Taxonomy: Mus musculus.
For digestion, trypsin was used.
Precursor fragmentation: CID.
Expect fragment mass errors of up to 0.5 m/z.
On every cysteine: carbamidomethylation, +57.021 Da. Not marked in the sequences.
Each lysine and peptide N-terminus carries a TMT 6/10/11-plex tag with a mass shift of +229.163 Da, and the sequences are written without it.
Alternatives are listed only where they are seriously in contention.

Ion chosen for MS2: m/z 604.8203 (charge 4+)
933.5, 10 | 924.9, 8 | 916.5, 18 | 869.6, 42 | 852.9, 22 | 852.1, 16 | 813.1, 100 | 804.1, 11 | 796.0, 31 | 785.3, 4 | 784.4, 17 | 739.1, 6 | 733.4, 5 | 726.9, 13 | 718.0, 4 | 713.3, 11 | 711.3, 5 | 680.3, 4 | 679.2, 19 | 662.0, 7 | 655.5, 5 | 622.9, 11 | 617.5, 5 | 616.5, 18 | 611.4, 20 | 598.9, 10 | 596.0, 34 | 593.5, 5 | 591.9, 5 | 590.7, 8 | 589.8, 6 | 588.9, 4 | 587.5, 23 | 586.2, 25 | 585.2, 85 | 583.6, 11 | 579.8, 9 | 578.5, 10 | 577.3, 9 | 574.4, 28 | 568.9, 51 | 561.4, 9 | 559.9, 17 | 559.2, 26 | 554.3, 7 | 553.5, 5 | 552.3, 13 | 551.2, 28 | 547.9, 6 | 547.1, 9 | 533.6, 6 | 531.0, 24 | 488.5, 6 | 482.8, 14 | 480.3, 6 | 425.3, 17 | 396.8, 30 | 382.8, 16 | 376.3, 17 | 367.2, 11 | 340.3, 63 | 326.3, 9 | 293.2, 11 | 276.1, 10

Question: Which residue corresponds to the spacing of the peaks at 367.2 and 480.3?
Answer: The interval measures 113.1 and matches leucine or isoleucine (L/I), residue mass 113.1.

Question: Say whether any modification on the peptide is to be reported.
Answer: No, none.

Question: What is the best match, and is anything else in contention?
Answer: HLAQIGDEMDHNIQPTLVR (0.99)

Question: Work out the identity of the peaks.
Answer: 585.2 y5, 293.2 y5++, 713.3 y6, 726.9 y12++, 784.4 y13++, 813.1 y14++, 869.6 y15++, 933.5 y16++, 367.2 b1, 480.3 b2, 551.2 b3, 276.1 b3++, 679.2 b4, 340.3 b4++, 396.8 b5++, 425.3 b6++, 482.8 b7++, 547.1 b8++, 796.0 b12++, 568.9 b13+++, 916.5 b14++, 611.4 b14+++, 552.3 b3 iso1, 586.2 y5 iso1, 680.3 b4 iso1

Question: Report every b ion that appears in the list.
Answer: b1, b2, b3, b4, b5, b6, b7, b8, b12, b13 and b14.

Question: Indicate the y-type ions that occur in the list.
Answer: y5, y6, y12, y13, y14, y15 and y16.

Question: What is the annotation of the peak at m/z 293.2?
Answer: You are looking at y5++ at m/z 293.2, which corresponds to the last 5 residues (PTLVR), charge 2+.

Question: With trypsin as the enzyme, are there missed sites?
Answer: None were missed.